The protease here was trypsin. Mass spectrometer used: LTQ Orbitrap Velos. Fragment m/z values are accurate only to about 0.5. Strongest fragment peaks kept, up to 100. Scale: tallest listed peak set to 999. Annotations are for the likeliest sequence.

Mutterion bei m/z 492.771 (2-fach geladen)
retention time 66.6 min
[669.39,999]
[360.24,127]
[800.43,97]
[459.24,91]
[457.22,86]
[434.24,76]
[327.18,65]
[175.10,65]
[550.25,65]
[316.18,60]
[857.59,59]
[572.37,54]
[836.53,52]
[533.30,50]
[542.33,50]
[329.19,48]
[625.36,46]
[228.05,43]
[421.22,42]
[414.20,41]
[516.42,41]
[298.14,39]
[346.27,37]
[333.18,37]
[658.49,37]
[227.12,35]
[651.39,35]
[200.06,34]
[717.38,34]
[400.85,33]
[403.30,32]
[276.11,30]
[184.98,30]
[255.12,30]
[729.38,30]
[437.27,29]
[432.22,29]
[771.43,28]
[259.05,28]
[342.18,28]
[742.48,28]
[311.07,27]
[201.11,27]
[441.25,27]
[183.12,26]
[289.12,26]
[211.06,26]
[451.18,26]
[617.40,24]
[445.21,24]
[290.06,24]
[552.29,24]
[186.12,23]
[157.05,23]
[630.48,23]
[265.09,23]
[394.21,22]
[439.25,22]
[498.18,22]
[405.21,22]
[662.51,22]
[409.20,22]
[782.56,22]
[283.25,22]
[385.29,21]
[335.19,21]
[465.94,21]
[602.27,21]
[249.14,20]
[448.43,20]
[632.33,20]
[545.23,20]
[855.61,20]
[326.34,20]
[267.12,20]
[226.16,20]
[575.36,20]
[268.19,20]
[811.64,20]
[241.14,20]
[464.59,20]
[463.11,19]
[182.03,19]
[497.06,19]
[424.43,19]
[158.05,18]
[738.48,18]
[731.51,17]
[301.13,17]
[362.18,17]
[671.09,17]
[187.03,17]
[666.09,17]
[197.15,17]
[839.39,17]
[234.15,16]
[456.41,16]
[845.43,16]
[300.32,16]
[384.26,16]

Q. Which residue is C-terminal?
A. Arginine [R].

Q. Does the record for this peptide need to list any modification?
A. No modifications to list.

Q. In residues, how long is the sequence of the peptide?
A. Residues: 9.

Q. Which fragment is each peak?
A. y1 = 175.10 | y2 = 289.12 | y3 = 360.24 | y4 = 459.24 | y5 = 572.37 | y6 = 669.39 | y7 = 800.43 | b3 = 316.18 | b6 = 625.36 | y3-H2O = 342.18 | b3-H2O = 298.14

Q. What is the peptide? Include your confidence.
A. SPMPLVANR (confidence 99%)

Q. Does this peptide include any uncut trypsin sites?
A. Zero.